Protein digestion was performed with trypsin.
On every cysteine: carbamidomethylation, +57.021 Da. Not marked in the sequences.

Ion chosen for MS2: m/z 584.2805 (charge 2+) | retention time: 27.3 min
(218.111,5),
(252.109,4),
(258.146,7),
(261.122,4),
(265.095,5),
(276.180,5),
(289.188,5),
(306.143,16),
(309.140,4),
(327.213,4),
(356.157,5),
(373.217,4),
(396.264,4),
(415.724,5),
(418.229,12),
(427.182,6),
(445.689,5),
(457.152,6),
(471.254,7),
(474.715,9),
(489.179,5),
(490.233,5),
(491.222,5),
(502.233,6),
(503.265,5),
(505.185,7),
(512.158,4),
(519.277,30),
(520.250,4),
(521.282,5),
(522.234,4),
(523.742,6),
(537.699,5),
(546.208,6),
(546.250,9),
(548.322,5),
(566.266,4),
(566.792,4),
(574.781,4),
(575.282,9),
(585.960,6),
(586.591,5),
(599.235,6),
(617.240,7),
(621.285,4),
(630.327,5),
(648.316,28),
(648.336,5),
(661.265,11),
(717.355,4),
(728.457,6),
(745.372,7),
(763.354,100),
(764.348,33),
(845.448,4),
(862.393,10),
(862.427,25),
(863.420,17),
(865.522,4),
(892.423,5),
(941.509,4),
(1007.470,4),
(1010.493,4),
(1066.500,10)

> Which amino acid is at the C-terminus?
Lysine (K).

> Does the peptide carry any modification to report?
The answer is no.

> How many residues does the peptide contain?
A total of 11 residues.

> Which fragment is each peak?
y3 +AAK = 289.188, y4 +E = 418.229, y5 +T = 519.277, y6 +E = 648.316, y7 +D = 763.354, y8 +V = 862.427, y10 +GF = 1066.500, b3 +TGF = 306.143, b5 +VD = 520.250, b5-H2O = 502.233, precursor-H2O++ = 575.282

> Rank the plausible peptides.
1) TGFVDETEAAK, probability 99%

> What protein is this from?
FIGNL1-interacting regulator of recombination and mitosis (FIRRM, Q9NSG2), residues 749 to 759.

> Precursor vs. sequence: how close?
Calculated m/z: 584.2800; error: +0.8 ppm.